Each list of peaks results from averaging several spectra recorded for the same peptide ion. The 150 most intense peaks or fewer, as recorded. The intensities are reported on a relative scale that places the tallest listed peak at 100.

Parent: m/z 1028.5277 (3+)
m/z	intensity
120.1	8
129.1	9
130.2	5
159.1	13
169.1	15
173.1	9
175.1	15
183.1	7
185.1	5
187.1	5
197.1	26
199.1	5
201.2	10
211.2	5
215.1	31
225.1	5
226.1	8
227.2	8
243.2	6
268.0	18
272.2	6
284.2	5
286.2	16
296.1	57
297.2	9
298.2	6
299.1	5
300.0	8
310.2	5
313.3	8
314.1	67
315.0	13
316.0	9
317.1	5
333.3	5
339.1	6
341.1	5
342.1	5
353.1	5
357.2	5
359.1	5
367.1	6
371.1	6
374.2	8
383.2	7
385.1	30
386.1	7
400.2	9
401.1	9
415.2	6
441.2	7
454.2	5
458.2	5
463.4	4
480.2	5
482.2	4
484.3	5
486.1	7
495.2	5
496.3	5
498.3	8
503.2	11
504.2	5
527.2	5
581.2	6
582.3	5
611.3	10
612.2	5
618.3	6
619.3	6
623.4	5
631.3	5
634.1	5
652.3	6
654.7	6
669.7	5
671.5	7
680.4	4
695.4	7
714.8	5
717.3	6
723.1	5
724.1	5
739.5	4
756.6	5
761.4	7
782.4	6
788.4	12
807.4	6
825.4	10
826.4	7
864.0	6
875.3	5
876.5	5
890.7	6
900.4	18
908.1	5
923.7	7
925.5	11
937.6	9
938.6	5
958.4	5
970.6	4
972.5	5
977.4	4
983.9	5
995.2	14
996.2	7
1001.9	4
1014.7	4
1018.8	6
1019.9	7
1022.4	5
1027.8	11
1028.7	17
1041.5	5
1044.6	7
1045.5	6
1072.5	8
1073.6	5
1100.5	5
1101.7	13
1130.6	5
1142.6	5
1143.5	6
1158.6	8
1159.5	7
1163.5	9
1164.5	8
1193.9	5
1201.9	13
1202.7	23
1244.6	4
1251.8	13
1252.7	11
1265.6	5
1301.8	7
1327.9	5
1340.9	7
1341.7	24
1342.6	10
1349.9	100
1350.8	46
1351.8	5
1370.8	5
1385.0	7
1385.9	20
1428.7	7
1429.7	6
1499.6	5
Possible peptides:
#1 [Acetyl]-ATVAPVVSDLVDFLN[Deamidated]ASPTAFHAVDEAKR | 99%
Chemical formula: C138H215N35O45
Intensity explained: 42%
Cleavages seen: 21 of 28
Order not shown by the fragments: A1-T2, S8-D9, V11-N15, A27-K28
Labelled peaks:
* 120.1 = imm F
* 175.1 = y1
* 197.1 = b2-18
* 215.1 = b2
* 286.2 = y2-17 or a3
* 296.1 = b3-18
* 314.1 = b3
* 374.2 = y3
* 385.1 = b4
* 386.1 = b4 13C
* 482.2 = b5
* 498.3 = b10^2
* 503.2 = y4
* 504.2 = y4 13C
* 581.2 = b6
* 618.3 = y5
* 680.4 = b7
* 717.3 = y6
* 788.4 = y7
* 900.4 = y25^3
* 925.5 = y8
* 1072.5 = y9
* 1073.6 = y9 13C
* 1101.7 = y20^2
* 1143.5 = y10
* 1202.7 = y22^2
* 1244.6 = y11
* 1341.7 = y12
* 1342.6 = y12 13C
* 1349.9 = y25^2
* 1385.9 = y26^2
* 1428.7 = y13
* 1429.7 = y13 13C
* 1499.6 = y14

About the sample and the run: The sample analysed here came from Zea mays. How were the ions fragmented? By HCD. Fragment m/z values are accurate only to about 0.5.